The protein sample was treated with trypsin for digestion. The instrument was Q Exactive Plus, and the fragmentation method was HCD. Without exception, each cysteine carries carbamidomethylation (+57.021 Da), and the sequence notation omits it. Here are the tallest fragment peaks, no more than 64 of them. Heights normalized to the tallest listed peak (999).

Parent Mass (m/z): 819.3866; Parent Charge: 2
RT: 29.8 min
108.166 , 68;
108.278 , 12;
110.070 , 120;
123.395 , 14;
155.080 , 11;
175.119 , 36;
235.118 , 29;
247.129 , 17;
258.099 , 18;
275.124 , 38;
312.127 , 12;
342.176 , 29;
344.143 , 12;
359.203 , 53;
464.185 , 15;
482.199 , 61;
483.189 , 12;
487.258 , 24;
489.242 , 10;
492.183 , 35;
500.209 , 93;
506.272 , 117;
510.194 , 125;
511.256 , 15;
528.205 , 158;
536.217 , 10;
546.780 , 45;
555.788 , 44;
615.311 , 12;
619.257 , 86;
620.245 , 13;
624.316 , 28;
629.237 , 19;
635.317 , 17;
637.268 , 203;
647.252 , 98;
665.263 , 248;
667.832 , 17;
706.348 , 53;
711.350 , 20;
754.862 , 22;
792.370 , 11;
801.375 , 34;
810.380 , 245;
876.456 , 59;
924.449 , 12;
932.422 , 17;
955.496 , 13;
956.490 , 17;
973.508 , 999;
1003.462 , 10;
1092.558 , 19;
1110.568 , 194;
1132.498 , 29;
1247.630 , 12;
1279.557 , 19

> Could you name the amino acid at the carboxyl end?
Arginine, R.

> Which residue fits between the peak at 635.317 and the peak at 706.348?
The observed gap, 71.031, agrees with the residue mass of alanine (A), 71.037.

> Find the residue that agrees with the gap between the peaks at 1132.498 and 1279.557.
The gap comes to 147.059. The residue that fits is phenylalanine (F), residue mass 147.068.

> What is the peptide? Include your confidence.
ESSSHHPGIAEFPSR
Match confidence: 0.99

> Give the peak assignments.
110.07 H immonium, 155.08 internal PG, 175.12 y1, 235.12 internal HP, 247.13 internal HH-CO, 275.12 internal HH, 312.13 internal SSH, 342.18 y3-NH3, 359.20 y3, 487.26 y9(2+), 489.24 y4-NH3, 500.21 a5, 506.27 y4, 510.19 b5-H2O, 528.21 b5, 546.78 y10-H2O(2+), 555.79 y10(2+), 615.31 y11-H2O(2+), 624.32 y11(2+), 635.32 y5, 637.27 a6, 647.25 b6-H2O, 665.26 b6, 667.83 y12(2+), 706.35 y6, 711.35 y13(2+), 754.86 y14(2+), 810.38 precursor-H2O(2+), 876.46 y8, 932.42 b9, 955.50 y9-H2O, 956.49 y9-NH3, 973.51 y9, 1003.46 b10, 1092.56 y10-H2O, 1110.57 y10, 1132.50 b11, 1247.63 y11, 1279.56 b12

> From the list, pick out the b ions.
b5, b6, b9, b10, b11 and b12.

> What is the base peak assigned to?
m/z 973.508, ion y9, the last 9 residues (PGIAEFPSR), charge 1+.

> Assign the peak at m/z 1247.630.
m/z 1247.630 is identified as y11, representing the last 11 residues (HHPGIAEFPSR), charge 1+.

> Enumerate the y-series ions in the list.
y1, y3, y4, y5, y6, y8, y9, y10, y11, y12, y13 and y14.